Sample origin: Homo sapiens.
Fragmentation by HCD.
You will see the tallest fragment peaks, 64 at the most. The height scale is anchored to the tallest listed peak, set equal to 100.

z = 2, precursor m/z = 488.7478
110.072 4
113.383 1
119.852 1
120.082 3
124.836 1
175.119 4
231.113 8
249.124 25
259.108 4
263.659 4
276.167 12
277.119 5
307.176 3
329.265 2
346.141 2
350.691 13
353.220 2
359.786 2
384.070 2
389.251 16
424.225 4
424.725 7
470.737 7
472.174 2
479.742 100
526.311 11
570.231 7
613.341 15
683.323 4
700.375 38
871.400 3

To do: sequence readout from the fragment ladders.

Precursor record: m/z 488.7478 | charge 2+ | neutral mass 975.481 Da.

The y series is read from the C-terminus and starts from water plus a proton (19.018):
y1 175.119: +156.101 = R
y2 276.167: +101.048 = T
y3 389.251: +113.084 = L/I
y4 526.311: +137.060 = H
y5 613.341: +87.030 = S
y6 700.375: +87.034 = S
Between the last y ion and the whole peptide (MH+): 276.11 = a gap that fits E + F (order open)

Putting the steps together: <gap 276.11>SSHLTR. This is not a full sequence. Read L as L or I.

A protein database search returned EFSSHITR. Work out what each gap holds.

Gap 276.11 -> EF (276.111)
The peptide's calculated mass is 975.477 Da.

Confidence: very strong
Fragment annotation: 175.119 y1 +R, 276.167 y2 +T, 389.251 y3 +I, 526.311 y4 +H, 263.659 y4++, 613.341 y5 +S, 307.176 y5++, 700.375 y6 +S, 350.691 y6++, 424.225 y7++ +F, 277.119 b2 +EF, 259.108 b2-H2O, 346.141 b3-H2O, 570.231 b5-H2O, 249.124 a2, 479.742 precursor-H2O++, 110.072 imm. H, 120.082 imm. F